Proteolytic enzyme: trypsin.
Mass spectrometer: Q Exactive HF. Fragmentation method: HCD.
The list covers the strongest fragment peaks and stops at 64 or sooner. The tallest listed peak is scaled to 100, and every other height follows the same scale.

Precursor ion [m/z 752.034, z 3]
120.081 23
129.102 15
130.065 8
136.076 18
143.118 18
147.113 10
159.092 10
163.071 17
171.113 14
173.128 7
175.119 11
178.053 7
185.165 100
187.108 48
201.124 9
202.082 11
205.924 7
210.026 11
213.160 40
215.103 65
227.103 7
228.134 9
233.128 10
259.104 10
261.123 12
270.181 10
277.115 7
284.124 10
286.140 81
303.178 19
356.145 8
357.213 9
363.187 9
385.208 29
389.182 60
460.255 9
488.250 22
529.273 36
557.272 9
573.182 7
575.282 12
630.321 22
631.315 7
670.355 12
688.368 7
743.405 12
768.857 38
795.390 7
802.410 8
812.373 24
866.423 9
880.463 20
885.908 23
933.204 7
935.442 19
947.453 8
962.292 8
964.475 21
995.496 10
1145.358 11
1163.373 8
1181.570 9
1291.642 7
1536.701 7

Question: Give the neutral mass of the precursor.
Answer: 2253.080 Da, the result of (m/z minus 1.00728) times 3.

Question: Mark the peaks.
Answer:
- 120.08: F immonium
- 143.12: VA-CO internal
- 159.09: W immonium
- 171.11: VA internal
- 175.12: y1
- 187.11: a2
- 215.10: b2
- 227.10: PE internal
- 270.18: VAV internal
- 286.14: b3
- 303.18: y2
- 356.15: PEE internal
- 357.21: a4
- 385.21: b4
- 529.27: y4
- 630.32: y5
- 743.41: y6
- 768.86: y12^2+
- 812.37: y13^2+
- 880.46: y7
- 885.91: y14^2+
- 935.44: y15^2+
- 995.50: y8
- 1181.57: y9
- 1536.70: y12

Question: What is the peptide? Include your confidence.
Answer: DVAVVFSPEEWDHLTPEQR
Probability: 0.99